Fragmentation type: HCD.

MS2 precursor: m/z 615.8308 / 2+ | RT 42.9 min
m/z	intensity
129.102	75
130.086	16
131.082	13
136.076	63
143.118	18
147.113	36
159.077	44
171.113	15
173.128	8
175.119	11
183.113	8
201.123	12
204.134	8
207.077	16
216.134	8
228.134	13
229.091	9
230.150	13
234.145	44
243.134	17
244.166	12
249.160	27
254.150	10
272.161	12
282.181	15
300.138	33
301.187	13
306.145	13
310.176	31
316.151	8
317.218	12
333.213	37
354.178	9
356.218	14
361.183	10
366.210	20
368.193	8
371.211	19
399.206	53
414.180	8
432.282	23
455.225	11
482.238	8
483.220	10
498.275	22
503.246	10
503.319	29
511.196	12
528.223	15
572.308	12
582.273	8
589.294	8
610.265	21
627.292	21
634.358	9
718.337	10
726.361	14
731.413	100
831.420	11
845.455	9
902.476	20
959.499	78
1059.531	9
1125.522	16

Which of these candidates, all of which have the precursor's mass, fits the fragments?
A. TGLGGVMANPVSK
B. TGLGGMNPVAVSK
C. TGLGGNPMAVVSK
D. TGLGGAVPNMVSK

Answer: C

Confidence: very high
Peak assignments: y7 731.413, y10 959.499, y1-H2O 129.102, internal-PMAV 399.206, y2 234.145, b2 159.077, y3 333.213, y1 147.113, internal-PMA 300.138, y5 503.319, y4 432.282, internal-PMAVV 498.275, y9 902.476, y7 2+ 366.210, internal-GL-CO 143.118, y1-NH3 130.086, internal-GL 171.113, a2 131.082, internal-GLG 228.134, b3 272.161, a3 244.166, b3-H2O 254.150, b6-NH3 483.220, y6 634.358, y8 845.455, internal-GGN 229.091, y2-H2O 216.134, internal-NPMA 414.180, b6-H2O 482.238, b5-H2O 368.193